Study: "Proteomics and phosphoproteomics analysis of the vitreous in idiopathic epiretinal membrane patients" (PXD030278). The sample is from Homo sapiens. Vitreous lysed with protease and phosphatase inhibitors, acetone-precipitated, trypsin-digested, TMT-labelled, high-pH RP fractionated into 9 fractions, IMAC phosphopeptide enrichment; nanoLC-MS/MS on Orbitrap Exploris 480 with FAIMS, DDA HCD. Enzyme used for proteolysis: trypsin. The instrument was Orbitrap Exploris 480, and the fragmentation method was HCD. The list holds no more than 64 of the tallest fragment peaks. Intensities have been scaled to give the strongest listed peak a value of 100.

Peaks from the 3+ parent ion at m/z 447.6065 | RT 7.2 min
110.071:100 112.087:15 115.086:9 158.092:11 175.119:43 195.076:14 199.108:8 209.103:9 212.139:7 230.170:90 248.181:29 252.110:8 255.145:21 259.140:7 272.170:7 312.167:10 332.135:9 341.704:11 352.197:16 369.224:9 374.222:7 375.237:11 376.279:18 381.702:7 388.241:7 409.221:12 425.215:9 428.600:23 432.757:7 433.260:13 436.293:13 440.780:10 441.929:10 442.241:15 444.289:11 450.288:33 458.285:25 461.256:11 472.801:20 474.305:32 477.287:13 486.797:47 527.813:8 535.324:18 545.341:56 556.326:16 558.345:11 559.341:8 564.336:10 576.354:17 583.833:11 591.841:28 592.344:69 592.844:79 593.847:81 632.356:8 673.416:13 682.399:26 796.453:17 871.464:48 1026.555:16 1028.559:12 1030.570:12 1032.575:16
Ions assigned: 175.119 y(1) +R | 272.170 y(2) +P | 369.224 y(3) +P | 440.780 y(6)^2+ +PGK(tmt) | 527.813 y(8)^2+ +SS | 374.222 b(2) +(tmt)-GS | 461.256 b(3) +S | 486.797 b(6)^2+ +PGK(tmt) | 535.324 b(7)^2+ +P | 158.092 y(1)-NH3 | 255.145 y(2)-NH3 | 352.197 y(3)-NH3 | 433.260 a(3) | 441.929 parent-NH3^3+ | 112.087 imm R-NH3 | 230.170 tag ion
Likeliest peptide: (tmt)-GSSPGK(tmt)PPR 98%
Mods: a TMT 6/10/11-plex tag on the N-terminus and a TMT 6/10/11-plex tag on K6 | Elemental formula: C53[13C]8H103N15[15N]2O16 | Calculated mass: 1339.7978 Da | Intensity explained: 24% | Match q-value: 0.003 | Protein: Cystatin-C (CST3, P01034) | Species: Homo sapiens